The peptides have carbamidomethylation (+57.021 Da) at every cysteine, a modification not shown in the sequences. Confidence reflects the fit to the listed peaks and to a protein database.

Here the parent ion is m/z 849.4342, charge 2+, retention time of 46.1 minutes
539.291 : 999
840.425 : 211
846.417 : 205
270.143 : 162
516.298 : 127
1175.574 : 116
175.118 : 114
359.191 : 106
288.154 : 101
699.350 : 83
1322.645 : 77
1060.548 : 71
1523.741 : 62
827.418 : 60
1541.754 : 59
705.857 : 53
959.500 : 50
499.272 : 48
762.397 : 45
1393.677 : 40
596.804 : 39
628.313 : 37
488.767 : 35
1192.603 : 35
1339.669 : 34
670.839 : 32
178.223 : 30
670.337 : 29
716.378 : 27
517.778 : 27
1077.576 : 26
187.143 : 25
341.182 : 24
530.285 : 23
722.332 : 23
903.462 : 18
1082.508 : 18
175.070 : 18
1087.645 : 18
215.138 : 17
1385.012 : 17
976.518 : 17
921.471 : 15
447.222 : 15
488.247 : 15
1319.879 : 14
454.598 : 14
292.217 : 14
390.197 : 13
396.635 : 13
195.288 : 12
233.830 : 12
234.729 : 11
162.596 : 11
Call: SSLAFDTIFAEGQRR
Confidence: high, 99%
Molecular formula: C74H116N22O24; Theoretical neutral mass: 1696.8533 Da; Mass error: +0.3 ppm; Share of listed intensity explained: 89%; Bonds covered: 9 of 14; Taxon: Mycolicibacterium smegmatis; Stretches of unproven order: I8-F9, A10-E11, G12-R14
Assignments: 175.070 is b(2); 175.118 is y(1); 187.143 is int(TI-CO); 215.138 is int(TI); 270.143 is b(3)-H2O; 288.154 is b(3); 341.182 is b(4)-H2O; 359.191 is b(4); 447.222 is int(LAFD); 488.247 is b(5)-H2O; 488.767 is y(8)²⁺; 499.272 is y(4)-NH3; 516.298 is y(4); 530.285 is y(9)-H2O²⁺; 539.291 is y(9)²⁺; 596.804 is y(10)²⁺; 628.313 is y(5)-NH3; 670.337 is y(11)²⁺; 670.839 is y(11)²⁺+i; 699.350 is y(6)-NH3; 705.857 is y(12)²⁺; 716.378 is y(6); 722.332 is b(7); 762.397 is y(13)²⁺; 840.425 is prec-H2O²⁺; 846.417 is y(7)-NH3; 959.500 is y(8)-NH3; 1060.548 is y(9)-NH3; 1077.576 is y(9); 1175.574 is y(10)-NH3; 1192.603 is y(10); 1322.645 is y(11)-NH3; 1339.669 is y(11); 1393.677 is y(12)-NH3; 1523.741 is b(14)

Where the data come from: The sample originates from Mycolicibacterium smegmatis. Recorded for this sample: material: cells; genotype: ApeB-FLAG; treatment: anhydrotetracycline induction; dose: 10 ng/mL anhydrotetracycline; time: exponential phase (6 h); medium: Middlebrook 7H9 with 0.2% glycerol and 0.05% Tween 80; extract: anti-FLAG immunoprecipitation eluate. The enzyme used for digestion was trypsin. Instrument: Orbitrap Fusion Lumos; fragmentation: HCD.